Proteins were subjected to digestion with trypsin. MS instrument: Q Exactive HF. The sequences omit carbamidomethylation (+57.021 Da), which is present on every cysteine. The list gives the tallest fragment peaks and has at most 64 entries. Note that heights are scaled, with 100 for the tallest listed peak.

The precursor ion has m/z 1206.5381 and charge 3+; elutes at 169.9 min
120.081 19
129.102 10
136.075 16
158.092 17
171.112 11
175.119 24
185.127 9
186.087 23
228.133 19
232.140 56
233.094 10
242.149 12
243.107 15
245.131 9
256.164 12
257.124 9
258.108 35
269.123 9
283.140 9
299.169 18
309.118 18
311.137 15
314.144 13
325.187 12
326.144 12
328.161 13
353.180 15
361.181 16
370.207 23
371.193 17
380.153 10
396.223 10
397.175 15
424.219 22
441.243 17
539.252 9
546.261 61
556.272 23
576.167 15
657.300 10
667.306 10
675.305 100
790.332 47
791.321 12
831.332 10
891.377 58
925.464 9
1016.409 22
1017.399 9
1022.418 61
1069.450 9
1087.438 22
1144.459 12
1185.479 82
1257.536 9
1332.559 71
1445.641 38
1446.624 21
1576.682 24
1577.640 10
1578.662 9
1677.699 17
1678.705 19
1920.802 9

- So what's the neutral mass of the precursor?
  It is 3616.592 Da, since (m/z − 1.00728) × 3 gives that value.

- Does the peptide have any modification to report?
  The answer is no.

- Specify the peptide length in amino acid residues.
  Its length is 34 residues.

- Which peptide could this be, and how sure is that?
  #1 AALNADCDGQAGLQELAGNATMLFYMTDEGQEGR (0.99)

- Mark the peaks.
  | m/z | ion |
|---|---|
| 175.119 | y_1 |
| 232.140 | y_2 |
| 361.181 | y_3 |
| 546.261 | y_5 |
| 675.305 | y_6 |
| 790.332 | y_7 |
| 891.377 | y_8 |
| 1022.418 | y_9 |
| 1185.479 | y_10 |
| 1332.559 | y_11 |
| 1445.641 | y_12 |
| 1576.682 | y_13 |
| 1677.699 | y_14 |
| 256.164 | b_3 |
| 370.207 | b_4 |
| 441.243 | b_5 |
| 556.272 | b_6 |
| 831.332 | b_8 |
| 1016.409 | b_10 |
| 1087.438 | b_11 |
| 1144.459 | b_12 |
| 1257.536 | b_13 |
| 158.092 | y_1-NH3 |
| 657.300 | y_6-H2O |
| 353.180 | b_4-NH3 |
| 424.219 | b_5-NH3 |
| 539.252 | b_6-NH3 |
| 171.112 | internal-GL |
| 185.127 | internal-AL |
| 186.087 | internal-NA |
| 228.133 | internal-LN |
| 233.094 | internal-TM |
| 242.149 | internal-LQ |
| 243.107 | internal-AGN |
| 245.131 | internal-ML |
| 257.124 | internal-GQA |
| 258.108 | internal-QE |
| 299.169 | internal-ALN |
| 311.137 | internal-FY |
| 314.144 | internal-GQAG |
| 371.193 | internal-LQE |
| 120.081 | immonium F |
| 136.075 | immonium Y |
| 1678.705 | y_14 13C |

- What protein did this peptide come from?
  1,4-dihydroxy-2-naphthoyl-CoA synthase (menB, B4EZ40, Proteus mirabilis), residues 234 to 267.

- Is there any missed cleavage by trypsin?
  None.

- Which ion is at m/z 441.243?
  The ion at m/z 441.243 is b_5, corresponding to the first 5 residues (AALNA), charge 1+.

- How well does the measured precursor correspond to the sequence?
  Theoretical m/z = 1206.5362, thus error = +1.6 ppm.